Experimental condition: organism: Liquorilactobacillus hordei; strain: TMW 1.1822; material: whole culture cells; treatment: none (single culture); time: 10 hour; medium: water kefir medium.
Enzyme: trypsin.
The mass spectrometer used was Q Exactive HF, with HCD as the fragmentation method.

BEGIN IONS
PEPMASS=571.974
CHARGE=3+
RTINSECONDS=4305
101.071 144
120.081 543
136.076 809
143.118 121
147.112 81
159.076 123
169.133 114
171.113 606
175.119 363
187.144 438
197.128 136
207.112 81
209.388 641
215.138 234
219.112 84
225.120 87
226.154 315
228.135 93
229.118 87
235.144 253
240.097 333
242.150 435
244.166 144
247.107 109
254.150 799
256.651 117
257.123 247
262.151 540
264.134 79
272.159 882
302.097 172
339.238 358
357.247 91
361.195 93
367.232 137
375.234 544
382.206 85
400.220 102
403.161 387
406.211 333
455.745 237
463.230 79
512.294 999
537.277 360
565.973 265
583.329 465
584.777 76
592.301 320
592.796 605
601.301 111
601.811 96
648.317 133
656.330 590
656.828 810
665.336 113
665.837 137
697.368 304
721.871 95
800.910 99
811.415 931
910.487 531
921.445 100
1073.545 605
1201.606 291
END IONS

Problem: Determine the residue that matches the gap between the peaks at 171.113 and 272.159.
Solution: It works out to 101.046, which fits threonine (T) (residue mass 101.048).

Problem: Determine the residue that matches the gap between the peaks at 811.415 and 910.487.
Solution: The spacing of 99.072 matches valine (V), whose residue mass is 99.068.

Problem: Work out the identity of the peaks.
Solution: {"512.294": "y(4)", "811.415": "y(7)", "272.159": "b(3)", "656.828": "y(11)-NH3++", "136.076": "imm Y", "254.150": "b(3)-H2O", "171.113": "b(2)", "592.796": "y(10)-NH3++", "1073.545": "y(9)", "656.330": "y(11)-H2O++", "375.234": "y(3)", "262.151": "y(2)", "910.487": "y(8)", "583.329": "y(5)", "187.144": "int. TL-CO", "242.150": "int. LQ", "175.119": "y(1)", "537.277": "y(9)++", "406.211": "y(7)++", "592.301": "y(10)-H2O++", "697.368": "y(6)", "1201.606": "y(10)", "565.973": "p-H2O+++", "257.123": "int. QQ", "455.745": "y(8)++", "215.138": "int. TL", "101.071": "imm Q", "244.166": "a(3)", "665.837": "y(11)++ isotope", "367.232": "b(4)-H2O", "197.128": "int. TL-H2O", "159.076": "int. GT", "143.118": "a(2)", "256.651": "y(4)++", "665.336": "y(11)++", "601.301": "y(10)++", "400.220": "int. GTLQ", "800.910": "y(14)++", "721.871": "y(12)++"}

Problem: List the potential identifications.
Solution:
* IGTLQQYVNNAHLSR, probability 99%

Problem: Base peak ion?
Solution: m/z 512.294 is labelled y(4), which refers to the last 4 residues (HLSR), charge 1+.

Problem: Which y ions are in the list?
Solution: y1, y2, y3, y4, y5, y6, y7, y8, y9, y10, y11, y12 and y14.

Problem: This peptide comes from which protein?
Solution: Bifunctional ligase/repressor BirA (birA, A0A3Q8CJS7, Liquorilactobacillus hordei), residues 229 to 243.